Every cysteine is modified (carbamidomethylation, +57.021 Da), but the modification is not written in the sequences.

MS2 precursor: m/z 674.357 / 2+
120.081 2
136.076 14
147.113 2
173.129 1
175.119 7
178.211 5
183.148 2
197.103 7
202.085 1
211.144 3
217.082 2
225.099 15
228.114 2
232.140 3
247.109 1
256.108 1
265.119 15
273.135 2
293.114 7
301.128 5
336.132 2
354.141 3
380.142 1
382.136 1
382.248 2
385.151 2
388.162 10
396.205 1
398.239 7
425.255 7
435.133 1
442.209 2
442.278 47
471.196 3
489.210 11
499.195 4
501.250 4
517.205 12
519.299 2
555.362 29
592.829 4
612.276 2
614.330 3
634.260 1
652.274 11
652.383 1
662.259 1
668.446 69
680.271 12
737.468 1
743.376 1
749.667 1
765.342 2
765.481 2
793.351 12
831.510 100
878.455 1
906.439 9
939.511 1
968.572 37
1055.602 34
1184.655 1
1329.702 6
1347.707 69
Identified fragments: 175.119: y1, 232.140: y2, 442.278: y4, 555.362: y5, 668.446: y6, 831.510: y7, 968.572: y8, 1055.602: y9, 1184.655: y10, 592.829: y10^2, 293.114: b2, 380.142: b3, 517.205: b4, 680.271: b5, 793.351: b6, 906.439: b7, 425.255: y4-NH3, 519.299: y9-H2O^2, 499.195: b4-H2O, 662.259: b5-H2O, 265.119: a2, 489.210: a4, 652.274: a5, 1347.707: precursor, 183.148: internal-LP-CO, 197.103: internal-SH-CO, 211.144: internal-LP, 217.082: internal-ES, 225.099: internal-SH, 273.135: internal-HY-CO, 301.128: internal-HY, 336.132: internal-ESH-H2O, 354.141: internal-ESH, 388.162: internal-SHY, 501.250: internal-SHYL, 136.076: Imm-Y
Leading candidate: YESHYLLPLGR - 99%
Mods: none; Chemical formula: C63H94N16O17; Monoisotopic mass: 1346.6983 Da; Intensity explained: 91%; Backbone bonds with an ion: 9 of 10; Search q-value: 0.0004; Order not shown by the fragments: P8-L9

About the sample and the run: The study's record names Spodoptera frugiperda and Trichoplusia ni. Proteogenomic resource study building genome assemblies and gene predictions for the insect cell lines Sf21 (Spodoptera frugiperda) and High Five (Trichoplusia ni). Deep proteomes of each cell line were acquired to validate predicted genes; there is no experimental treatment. The sample: strain: High Five; material: cells; extract: tryptic peptides, high pH reversed-phase prefractionated; method: MaxQuant Andromeda peak list, HCD FTMS. The sample was digested using trypsin. Note that fragments of known charge are reported as if singly charged.